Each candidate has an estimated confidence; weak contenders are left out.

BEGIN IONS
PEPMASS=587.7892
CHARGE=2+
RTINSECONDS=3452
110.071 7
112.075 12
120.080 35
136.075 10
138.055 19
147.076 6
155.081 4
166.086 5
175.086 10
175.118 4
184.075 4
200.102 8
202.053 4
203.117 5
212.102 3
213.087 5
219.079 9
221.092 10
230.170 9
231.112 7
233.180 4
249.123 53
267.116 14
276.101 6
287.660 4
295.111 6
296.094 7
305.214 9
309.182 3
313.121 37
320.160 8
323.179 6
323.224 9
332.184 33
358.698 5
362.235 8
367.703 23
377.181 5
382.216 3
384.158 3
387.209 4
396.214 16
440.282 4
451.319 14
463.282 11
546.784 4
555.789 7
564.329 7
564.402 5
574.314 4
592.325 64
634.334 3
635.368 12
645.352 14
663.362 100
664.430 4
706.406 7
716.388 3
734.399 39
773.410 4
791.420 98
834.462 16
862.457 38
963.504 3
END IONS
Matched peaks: 166.09 (y1+ +F) | 313.12 (y2+ +M[Oxidation]) | 384.16 (y3+ +A) | 362.24 (b1+ +[TMTpro]-G) | 463.28 (b2+ +T) | 592.33 (b3+ +E) | 663.36 (b4+ +A) | 734.40 (b5+ +A) | 791.42 (b6+ +G) | 862.46 (b7+ +A) | 249.12 (y2-CH4SO+) | 295.11 (y2-H2O+) | 320.16 (y3-CH4SO+) | 377.18 (y4-CH4SO+) | 574.31 (b3-H2O+) | 645.35 (b4-H2O+) | 716.39 (b5-H2O+) | 773.41 (b6-H2O+) | 564.33 (a3+) | 635.37 (a4+) | 706.41 (a5+) | 834.46 (a7+) | 555.79 (parent-CH4SO++) | 200.10 (internal AAG) | 219.08 (internal AM[Oxidation]) | 276.10 (internal GAM[Oxidation]) | 120.08 (Imm-F) | 305.21 (cleaved tag)
Plausible peptides:
1) [TMTpro]-GTEAAGAM[Oxidation]F	99%
Chemical formula: C44[13C]7H80N10[15N]2O17S; Mass error: -1.9 ppm; Bonds covered: 8 of 8; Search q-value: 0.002; Protein match: Alpha-1-antitrypsin (SERPINA1, P01009); Species: Homo sapiens; Specificity: one end was not made by the enzyme

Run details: The analysed material came from Homo sapiens. The digesting enzyme was trypsin. The instrument was Orbitrap Exploris 480, and the fragmentation method was HCD.